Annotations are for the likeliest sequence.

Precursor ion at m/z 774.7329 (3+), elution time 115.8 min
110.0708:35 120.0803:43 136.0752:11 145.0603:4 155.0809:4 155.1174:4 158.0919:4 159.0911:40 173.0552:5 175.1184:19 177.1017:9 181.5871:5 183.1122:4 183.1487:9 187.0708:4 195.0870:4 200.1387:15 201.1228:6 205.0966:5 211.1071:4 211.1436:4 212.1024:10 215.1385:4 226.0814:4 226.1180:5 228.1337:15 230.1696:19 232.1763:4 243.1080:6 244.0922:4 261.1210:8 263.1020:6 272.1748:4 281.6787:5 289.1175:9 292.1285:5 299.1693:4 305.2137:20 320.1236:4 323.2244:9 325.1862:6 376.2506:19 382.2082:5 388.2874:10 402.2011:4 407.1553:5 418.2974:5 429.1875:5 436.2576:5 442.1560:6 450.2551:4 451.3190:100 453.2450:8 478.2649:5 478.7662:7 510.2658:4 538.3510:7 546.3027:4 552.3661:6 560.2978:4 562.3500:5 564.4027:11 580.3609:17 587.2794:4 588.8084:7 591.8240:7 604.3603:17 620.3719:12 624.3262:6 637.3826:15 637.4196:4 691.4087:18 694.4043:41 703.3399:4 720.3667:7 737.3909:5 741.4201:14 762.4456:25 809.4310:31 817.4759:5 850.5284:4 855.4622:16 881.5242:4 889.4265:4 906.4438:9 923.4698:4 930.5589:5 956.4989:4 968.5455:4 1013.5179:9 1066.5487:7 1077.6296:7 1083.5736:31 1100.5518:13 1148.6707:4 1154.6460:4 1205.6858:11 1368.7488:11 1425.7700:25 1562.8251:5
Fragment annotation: 120.0803 imm. F, 159.0911 imm. W, 200.1387 a2, 211.1071 b2-NH3, 226.0814 int(GGE-H2O), 228.1337 b2, 244.0922 int(GGE), 281.6787 y2-H2O++, 292.1285 int(SGF), 305.2137 intact tag, 320.1236 int(GFD), 325.1862 int(PIN), 382.2082 b4, 407.1553 int(SGFD), 429.1875 int(NQW), 451.3190 y1, 453.2450 int(PINQ), 478.2649 b5-NH3, 562.3500 y2-H2O, 580.3609 y2, 637.3826 y3, 694.4043 y4, 720.3667 b7-NH3, 737.3909 b7, 809.4310 y5, 906.4438 b8-NH3, 923.4698 b8, 956.4989 y6, 1013.5179 y7, 1100.5518 y8
Peptide call: NLGPINQWWLSGFDGGEK[TMTpro]
Est. probability: 0.99
Molecular formula: C101[13C]7H157N25[15N]2O30
Calculated mass: 2321.1765 Da
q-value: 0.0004

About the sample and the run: This one is from Mus musculus. Conditions of this sample: material: chondrocytes; extract: total protein (unenriched); fraction: 09. Proteins were cut into peptides with trypsin. MS/MS acquired on Orbitrap Fusion Lumos.